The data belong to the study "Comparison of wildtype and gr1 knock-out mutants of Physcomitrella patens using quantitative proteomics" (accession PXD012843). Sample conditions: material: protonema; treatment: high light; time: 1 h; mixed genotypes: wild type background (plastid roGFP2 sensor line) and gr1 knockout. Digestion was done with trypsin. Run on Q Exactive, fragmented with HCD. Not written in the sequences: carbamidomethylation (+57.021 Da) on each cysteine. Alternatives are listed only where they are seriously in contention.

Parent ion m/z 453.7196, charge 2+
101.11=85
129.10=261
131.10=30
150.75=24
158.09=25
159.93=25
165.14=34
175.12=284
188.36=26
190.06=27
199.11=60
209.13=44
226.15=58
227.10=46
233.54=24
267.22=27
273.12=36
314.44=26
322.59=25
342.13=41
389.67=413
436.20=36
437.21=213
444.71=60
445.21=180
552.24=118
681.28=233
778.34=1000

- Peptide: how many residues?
  7 amino acid residues.

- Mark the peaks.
  778.34 y6, 389.67 y6 2+, 175.12 y1, 681.28 y5, 437.21 y3, 445.21 precursor-NH3 2+, 552.24 y4, 101.11 a1, 444.71 precursor-H2O 2+, 226.15 b2, 227.10 b4-NH3 2+, 209.13 b2-NH3, 342.13 internal-PED, 273.12 y2-NH3, 158.09 y1-NH3

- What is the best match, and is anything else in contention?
  1. KPEDFDR (99%)

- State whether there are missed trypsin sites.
  No missed sites.

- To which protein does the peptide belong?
  Chlorophyll a-b binding protein, chloroplastic (LOC112281732, A0A2K1KQ91), residues 119 to 125 (shared; other genes: 2).